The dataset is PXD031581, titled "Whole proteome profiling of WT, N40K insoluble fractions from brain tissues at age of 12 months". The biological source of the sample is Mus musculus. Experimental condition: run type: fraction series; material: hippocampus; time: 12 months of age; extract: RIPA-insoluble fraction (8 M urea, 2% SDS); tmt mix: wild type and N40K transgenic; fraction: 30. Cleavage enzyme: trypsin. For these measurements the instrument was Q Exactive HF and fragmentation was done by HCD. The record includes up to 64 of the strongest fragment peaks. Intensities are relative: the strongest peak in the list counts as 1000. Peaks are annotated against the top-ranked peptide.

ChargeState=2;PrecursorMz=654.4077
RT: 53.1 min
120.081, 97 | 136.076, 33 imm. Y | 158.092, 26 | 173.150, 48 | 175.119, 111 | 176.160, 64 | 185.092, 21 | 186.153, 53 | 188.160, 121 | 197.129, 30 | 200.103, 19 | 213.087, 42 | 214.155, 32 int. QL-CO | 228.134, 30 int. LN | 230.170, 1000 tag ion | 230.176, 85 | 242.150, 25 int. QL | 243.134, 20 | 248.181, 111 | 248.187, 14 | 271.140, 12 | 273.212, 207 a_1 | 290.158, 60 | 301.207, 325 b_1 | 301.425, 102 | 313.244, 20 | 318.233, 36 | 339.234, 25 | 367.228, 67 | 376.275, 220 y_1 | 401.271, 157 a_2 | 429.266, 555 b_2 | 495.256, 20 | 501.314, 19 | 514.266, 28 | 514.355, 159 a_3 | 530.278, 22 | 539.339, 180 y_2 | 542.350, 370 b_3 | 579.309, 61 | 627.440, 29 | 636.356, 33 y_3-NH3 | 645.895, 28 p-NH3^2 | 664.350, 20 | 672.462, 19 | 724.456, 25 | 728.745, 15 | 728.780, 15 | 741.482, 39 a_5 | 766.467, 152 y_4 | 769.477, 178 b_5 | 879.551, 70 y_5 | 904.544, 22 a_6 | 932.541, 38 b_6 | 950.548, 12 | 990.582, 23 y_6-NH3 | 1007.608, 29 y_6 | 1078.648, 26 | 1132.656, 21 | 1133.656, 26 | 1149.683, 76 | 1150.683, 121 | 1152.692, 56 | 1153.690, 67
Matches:
  (+229.16)-AQLLNYK(+229.16)	probable, 95%
PTMs: a TMT 6/10/11-plex tag on the N-terminus and a TMT 6/10/11-plex tag on K7 | Elemental formula: C55[13C]8H104N12[15N]2O15 | Bond coverage: 5 of 6 | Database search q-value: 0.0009 | Source protein: Glutamyl aminopeptidase (Enpep, P16406) | Organism: Mus musculus | Measured neutral mass: 1306.801 Da | Order taken from the database: L4-N5